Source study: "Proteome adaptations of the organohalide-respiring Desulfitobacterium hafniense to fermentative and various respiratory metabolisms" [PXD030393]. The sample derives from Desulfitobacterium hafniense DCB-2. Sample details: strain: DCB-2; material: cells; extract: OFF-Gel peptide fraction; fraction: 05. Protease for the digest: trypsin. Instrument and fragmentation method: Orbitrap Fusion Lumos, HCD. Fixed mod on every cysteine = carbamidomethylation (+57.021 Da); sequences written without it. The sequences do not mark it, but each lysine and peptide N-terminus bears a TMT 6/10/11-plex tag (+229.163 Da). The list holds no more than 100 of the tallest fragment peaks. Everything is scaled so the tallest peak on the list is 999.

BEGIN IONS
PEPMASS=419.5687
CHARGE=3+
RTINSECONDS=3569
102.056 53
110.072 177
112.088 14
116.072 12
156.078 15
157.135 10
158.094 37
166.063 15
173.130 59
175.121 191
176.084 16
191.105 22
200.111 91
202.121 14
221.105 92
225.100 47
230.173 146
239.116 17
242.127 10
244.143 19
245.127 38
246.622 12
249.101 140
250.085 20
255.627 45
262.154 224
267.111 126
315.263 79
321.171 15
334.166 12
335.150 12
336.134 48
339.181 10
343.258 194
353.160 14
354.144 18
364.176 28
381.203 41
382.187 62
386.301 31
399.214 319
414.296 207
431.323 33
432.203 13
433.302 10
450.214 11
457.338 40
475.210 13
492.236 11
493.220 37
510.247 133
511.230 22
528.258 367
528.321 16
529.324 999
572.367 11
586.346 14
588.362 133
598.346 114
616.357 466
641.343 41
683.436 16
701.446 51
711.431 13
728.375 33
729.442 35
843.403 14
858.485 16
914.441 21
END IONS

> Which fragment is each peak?
m/z 175.12: y1 +R
m/z 262.15: y2 +S
m/z 399.21: y3 +H
m/z 200.11: y3(2+)
m/z 528.26: y4 +E
m/z 641.34: y5 +I
m/z 728.38: y6 +S
m/z 843.40: y7 +D
m/z 914.44: y8 +A
m/z 343.26: b1 +L
m/z 414.30: b2 +A
m/z 529.32: b3 +D
m/z 616.36: b4 +S
m/z 729.44: b5 +I
m/z 858.49: b6 +E
m/z 158.09: y1-NH3
m/z 244.14: y2-H2O
m/z 245.13: y2-NH3
m/z 381.20: y3-H2O
m/z 382.19: y3-NH3
m/z 191.11: y3-H2O(2+)
m/z 510.25: y4-H2O
m/z 511.23: y4-NH3
m/z 255.63: y4-H2O(2+)
m/z 598.35: b4-H2O
m/z 711.43: b5-H2O
m/z 315.26: a1
m/z 386.30: a2
m/z 588.36: a4
m/z 701.45: a5
m/z 225.10: internal-HS
m/z 239.12: internal-EH-CO
m/z 249.10: internal-EH-H2O
m/z 267.11: internal-EH
m/z 336.13: internal-EHS-H2O
m/z 354.14: internal-EHS
m/z 102.06: imm(E)
m/z 110.07: imm(H)
m/z 112.09: imm(R-NH3)
m/z 230.17: intact tag

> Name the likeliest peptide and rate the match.
1) LADSIEHSR (confidence 99%)

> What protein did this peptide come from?
methylaspartate ammonia-lyase (Dhaf_4400, B8FVK3), residues 112 to 120.

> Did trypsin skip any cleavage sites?
None present.

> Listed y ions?
y1, y2, y3, y4, y5, y6, y7 and y8.